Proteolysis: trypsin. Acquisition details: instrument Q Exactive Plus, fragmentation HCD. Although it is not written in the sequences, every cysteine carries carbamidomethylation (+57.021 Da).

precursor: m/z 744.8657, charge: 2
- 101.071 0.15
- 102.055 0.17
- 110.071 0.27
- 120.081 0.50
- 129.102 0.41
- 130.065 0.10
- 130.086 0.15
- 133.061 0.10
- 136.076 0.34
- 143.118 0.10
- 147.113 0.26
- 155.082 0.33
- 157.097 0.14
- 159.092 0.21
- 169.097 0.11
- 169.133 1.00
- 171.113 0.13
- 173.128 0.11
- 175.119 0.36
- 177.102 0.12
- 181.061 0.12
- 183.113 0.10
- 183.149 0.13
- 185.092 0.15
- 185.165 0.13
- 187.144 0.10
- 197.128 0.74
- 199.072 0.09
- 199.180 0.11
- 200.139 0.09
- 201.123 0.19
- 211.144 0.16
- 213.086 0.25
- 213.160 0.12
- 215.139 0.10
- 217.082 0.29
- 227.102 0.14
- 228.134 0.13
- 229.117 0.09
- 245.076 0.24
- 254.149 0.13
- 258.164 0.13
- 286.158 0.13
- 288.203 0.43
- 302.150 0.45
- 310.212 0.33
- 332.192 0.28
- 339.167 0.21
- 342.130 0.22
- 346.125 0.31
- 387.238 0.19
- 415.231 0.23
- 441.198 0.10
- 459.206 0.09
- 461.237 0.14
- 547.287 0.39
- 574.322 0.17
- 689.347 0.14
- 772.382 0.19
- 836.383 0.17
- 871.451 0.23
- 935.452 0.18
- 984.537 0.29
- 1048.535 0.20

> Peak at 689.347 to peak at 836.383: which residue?
The two peaks differ by 147.036; this matches methionine (M) with oxidation, residue mass 147.035.

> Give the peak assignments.
* 101.071 = immonium Q
* 102.055 = immonium E
* 129.102 = y1-18
* 130.086 = y1-17
* 147.113 = y1
* 217.082 = a2
* 245.076 = b2
* 332.192 = y3
* 342.130 = b3
* 441.198 = b4
* 461.237 = y4
* 574.322 = y5
* 689.347 = y6
* 772.382 = y7-64
* 836.383 = y7
* 871.451 = y8-64
* 935.452 = y8
* 984.537 = y9-64
* 1048.535 = y9

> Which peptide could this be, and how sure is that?
DEPVLVM(+15.99)DLEGQK
Assignment confidence: 0.99

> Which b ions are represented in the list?
b2, b3 and b4.

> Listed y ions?
y1, y3, y4, y5, y6, y7, y8 and y9.

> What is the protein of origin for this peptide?
5-methyltetrahydropteroyltriglutamate--homocysteine methyltransferase 1 (MS1, O50008), residues 206 to 218; number of other genes with the same peptide: 1.